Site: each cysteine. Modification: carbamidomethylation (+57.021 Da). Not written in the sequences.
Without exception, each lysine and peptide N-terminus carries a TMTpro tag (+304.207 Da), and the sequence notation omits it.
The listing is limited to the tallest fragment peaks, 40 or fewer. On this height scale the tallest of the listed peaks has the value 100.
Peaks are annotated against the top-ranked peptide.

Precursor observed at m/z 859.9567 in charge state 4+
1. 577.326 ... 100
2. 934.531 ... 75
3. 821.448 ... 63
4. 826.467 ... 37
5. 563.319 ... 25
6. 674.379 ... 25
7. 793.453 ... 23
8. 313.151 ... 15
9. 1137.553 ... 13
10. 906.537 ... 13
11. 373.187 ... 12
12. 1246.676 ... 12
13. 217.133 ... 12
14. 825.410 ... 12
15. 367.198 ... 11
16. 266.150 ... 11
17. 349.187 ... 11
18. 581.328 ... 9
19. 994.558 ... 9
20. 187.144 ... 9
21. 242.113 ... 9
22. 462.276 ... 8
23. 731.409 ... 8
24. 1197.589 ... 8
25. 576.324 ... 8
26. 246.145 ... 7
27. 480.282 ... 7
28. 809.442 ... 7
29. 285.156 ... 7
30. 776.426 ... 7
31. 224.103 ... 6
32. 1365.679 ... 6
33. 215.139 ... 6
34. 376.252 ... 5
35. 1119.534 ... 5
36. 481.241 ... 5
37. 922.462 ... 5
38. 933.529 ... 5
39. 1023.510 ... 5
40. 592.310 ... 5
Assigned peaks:
- 187.144: internal TL-28
- 215.139: internal TL
- 224.103: internal PSG-18
- 242.113: internal PSG
- 246.145: y2
- 266.150: internal PAP
- 313.151: internal TNP
- 367.198: internal PPAT
- 373.187: internal PFQ
- 376.252: b1
- 480.282: internal PPATL
- 481.241: internal PSGAPA
- 577.326: b3
- 581.328: internal PPATLT
- 674.379: b4
- 793.453: a5
- 809.442: y8-17
- 821.448: b5
- 826.467: y8
- 906.537: a6
- 934.531: b6
- 994.558: y10
- 1246.676: b10
Ranked matches:
1) ASNPFLPSGAPATGPSVTNPFQPAPPATLTLN (highly likely, 90%)
Elemental formula: C150[13C]7H243N37[15N]2O47; Monoisotopic mass: 3435.7999 Da; Share of listed intensity explained: 76%; Protein match: Epsin-1 (Epn1, O88339); Residues: 499-530; Organism: Rattus norvegicus; Measured neutral mass: 3435.798 Da; Cleavage: one end was not made by the enzyme; Residues whose order the peaks leave open: S2-N3, P7-A10, P11-Q22, P23-A24, P25-T30, L31-N32

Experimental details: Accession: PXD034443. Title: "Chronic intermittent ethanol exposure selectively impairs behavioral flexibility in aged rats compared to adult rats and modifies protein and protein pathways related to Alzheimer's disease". In terms of species, the sample is from Rattus norvegicus. Proteins were proteolysed with trypsin. Measured on Q Exactive HF.